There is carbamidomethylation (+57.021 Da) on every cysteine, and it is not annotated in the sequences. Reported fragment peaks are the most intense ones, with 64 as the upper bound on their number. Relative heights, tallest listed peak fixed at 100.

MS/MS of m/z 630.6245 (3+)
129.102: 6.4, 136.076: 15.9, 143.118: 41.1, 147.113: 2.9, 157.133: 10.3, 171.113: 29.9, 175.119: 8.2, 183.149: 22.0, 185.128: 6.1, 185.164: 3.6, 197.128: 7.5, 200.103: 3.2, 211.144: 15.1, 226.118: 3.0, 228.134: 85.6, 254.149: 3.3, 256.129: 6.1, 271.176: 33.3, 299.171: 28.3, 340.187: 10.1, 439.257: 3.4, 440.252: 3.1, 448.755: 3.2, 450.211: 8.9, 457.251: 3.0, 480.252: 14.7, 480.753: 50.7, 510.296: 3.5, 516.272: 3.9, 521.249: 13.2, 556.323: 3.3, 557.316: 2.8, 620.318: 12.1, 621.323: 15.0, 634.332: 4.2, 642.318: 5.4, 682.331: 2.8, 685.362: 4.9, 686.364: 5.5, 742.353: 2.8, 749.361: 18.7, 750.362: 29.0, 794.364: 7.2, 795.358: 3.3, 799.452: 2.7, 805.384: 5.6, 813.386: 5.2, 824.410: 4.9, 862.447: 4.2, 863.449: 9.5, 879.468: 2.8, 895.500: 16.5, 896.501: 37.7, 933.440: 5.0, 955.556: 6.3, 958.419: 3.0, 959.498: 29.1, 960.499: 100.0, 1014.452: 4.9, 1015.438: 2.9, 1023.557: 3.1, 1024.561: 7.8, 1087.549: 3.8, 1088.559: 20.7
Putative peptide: RPESTAYAGYCNMLTR (prob. 0.90)
Cleavages seen: 7 of 15
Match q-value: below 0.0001
Neutral mass: 1888.852 Da
Order not fixed by the main ion series: R1-A6, N12-T15
Matched peaks: 136.08 (Imm-Y) | 175.12 (y1) | 634.33 (y5) | 642.32 (b6) | 794.36 (y6) | 805.38 (b7) | 933.44 (b9) | 1014.45 (y8)
Probable co-eluting peptide: AVGAPIEVAGM(ox)AR, 2+, precursor 629.33. Ions: 171.11 (b2) | 228.13 (b3) | 299.17 (b4) | 450.21 (y4) | 521.25 (y5) | 620.32 (y6) | 749.36 (y7) | 862.45 (y8) | 959.50 (y9) | 1087.55 (y11)

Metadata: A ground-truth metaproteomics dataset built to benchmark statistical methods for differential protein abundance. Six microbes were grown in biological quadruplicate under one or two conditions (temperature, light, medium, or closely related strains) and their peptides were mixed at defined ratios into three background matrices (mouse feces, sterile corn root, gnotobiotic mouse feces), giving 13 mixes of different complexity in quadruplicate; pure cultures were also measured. The digesting enzyme was trypsin. How were the spectra acquired? On Orbitrap Exploris 480, using HCD.